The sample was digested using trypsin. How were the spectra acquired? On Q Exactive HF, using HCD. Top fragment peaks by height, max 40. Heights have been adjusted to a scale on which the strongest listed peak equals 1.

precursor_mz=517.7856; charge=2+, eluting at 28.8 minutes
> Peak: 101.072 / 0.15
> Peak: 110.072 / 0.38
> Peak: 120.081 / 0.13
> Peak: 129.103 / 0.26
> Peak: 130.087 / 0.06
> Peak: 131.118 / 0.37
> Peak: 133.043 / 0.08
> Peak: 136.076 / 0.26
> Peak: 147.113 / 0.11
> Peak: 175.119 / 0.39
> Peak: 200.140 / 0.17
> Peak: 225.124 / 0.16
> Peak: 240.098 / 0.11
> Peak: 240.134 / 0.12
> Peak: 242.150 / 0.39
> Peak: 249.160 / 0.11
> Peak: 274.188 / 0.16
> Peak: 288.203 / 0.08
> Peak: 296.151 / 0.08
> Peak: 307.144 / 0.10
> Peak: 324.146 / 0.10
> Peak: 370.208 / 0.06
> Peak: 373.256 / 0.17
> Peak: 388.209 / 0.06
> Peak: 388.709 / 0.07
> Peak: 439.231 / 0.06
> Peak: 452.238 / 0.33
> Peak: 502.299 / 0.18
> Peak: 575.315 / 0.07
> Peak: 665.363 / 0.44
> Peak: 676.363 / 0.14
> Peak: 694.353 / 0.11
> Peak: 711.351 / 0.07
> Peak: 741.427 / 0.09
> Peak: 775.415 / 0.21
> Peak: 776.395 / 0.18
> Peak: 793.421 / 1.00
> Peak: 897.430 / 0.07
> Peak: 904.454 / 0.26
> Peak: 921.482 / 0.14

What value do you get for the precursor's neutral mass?
M = (m/z − 1.00728) × 2 = 1033.557 Da.

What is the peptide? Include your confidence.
{"IQQYEVVR": "99%"}

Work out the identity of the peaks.
y1 175.119, y2 274.188, y3 373.256, y4 502.299, y5 665.363, y6 793.421, y7 921.482, b2 242.150, b3 370.208, y6-18 775.415, y6-17 776.395, y6-18^2 388.209, y7-17 904.454, y7-18^2 452.238, b2-17 225.124, imm(Q) 101.072, imm(Y) 136.076

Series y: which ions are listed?
y1, y2, y3, y4, y5, y6 and y7.